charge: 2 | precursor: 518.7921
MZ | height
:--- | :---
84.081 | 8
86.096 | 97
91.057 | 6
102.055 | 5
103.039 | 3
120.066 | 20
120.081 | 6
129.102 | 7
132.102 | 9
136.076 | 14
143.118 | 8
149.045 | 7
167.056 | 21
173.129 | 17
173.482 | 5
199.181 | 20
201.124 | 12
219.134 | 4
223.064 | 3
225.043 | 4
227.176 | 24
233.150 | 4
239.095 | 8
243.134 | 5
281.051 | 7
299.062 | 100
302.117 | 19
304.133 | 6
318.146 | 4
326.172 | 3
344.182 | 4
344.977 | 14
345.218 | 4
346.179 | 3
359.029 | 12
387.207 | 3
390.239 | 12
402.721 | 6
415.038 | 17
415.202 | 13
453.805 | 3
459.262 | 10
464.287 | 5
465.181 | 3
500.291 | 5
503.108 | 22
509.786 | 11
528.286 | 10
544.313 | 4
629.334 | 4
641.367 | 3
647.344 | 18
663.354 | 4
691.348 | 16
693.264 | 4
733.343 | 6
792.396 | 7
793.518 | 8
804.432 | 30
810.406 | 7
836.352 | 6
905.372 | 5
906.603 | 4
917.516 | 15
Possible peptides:
- ILYPGM(+15.99)LLT (99%)
Formula: C49H81N9O13S | Bonds covered: 6 of 8 | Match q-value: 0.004 | Protein match: Chromodomain-helicase-DNA-binding protein 9 (CHD9, Q3L8U1) | Protein's organism: Homo sapiens
Annotation: 120.066: y1 | 233.150: y2 | 647.344: y6 | 810.406: y7 | 227.176: b2 | 390.239: b3 | 544.313: b5 | 691.348: b6 | 804.432: b7 | 917.516: b8 | 102.055: y1-H2O | 629.334: y6-H2O | 792.396: y7-H2O | 199.181: a2 | 663.354: a6 | 509.786: p-H2O++ | 302.117: internal-PGM(+15.99) | 318.146: internal-YPG | 415.202: internal-PGM(+15.99)L | 465.181: internal-YPGM(+15.99) | 528.286: internal-PGM(+15.99)LL | 86.096: immonium L/I | 136.076: immonium Y

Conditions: The specimen is from Homo sapiens. Recorded for this sample: run type: fraction series; strain: SK-N-MC expressing HLA-A*02:01; material: cells; health: Ewing sarcoma; treatment: interferon gamma; dose: 100 IU/mL; time: 24 h; extract: HLA class I peptides (bb7.2 immunoprecipitation); fraction: 3. No protease was added before measurement. Instrument: Orbitrap Fusion; fragmentation: HCD.